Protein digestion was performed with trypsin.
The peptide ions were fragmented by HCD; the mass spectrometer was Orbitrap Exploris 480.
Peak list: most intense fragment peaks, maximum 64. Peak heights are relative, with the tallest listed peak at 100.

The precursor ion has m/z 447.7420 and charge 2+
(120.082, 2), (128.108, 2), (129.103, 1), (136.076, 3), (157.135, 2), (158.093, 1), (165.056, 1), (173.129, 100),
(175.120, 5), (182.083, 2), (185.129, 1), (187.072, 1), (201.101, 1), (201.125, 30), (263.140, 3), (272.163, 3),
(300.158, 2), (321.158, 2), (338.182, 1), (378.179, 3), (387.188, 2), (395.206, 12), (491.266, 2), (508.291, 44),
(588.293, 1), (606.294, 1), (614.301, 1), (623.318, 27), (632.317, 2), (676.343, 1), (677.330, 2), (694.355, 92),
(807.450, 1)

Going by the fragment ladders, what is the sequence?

A precursor at m/z 447.7420 with charge 2+ means a neutral mass of 893.469 Da.

Beginning at water plus a proton (19.018), read the y ions from the C-terminus:
y1 175.120: +156.102 = R
y2 338.182: +163.062 = Y
y3 395.206: +57.024 = G
y4 508.291: +113.085 = L/I
y5 623.318: +115.027 = D
y6 694.355: +71.037 = A
Remainder from the last y ion to MH+: 200.12 = a gap consistent with L/I + S, or T + V

b ions read from the N-terminal end; the starting point is a proton (1.007):
b2 201.125: +200.118 = a gap consistent with L/I + S, or T + V
b3 272.163: +71.038 = A
b4 387.188: +115.025 = D

Putting the steps together: [200.118]ADLGYR. This is not a full sequence. Read L as L or I.

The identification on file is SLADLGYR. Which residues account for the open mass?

Gap 200.118 -> SL (200.116)
Calculated mass 893.461 Da; observed 893.469 Da.

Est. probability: 0.99
Fragment matches: 175.120 = y1; 338.182 = y2; 395.206 = y3; 508.291 = y4; 623.318 = y5; 694.355 = y6; 201.125 = b2; 272.163 = b3; 387.188 = b4; 158.093 = y1-NH3; 321.158 = y2-NH3; 378.179 = y3-NH3; 491.266 = y4-NH3; 606.294 = y5-NH3; 676.343 = y6-H2O; 677.330 = y6-NH3; 173.129 = a2; 157.135 = int LA-CO; 185.129 = int LA; 187.072 = int AD; 300.158 = int LAD; 136.076 = imm Y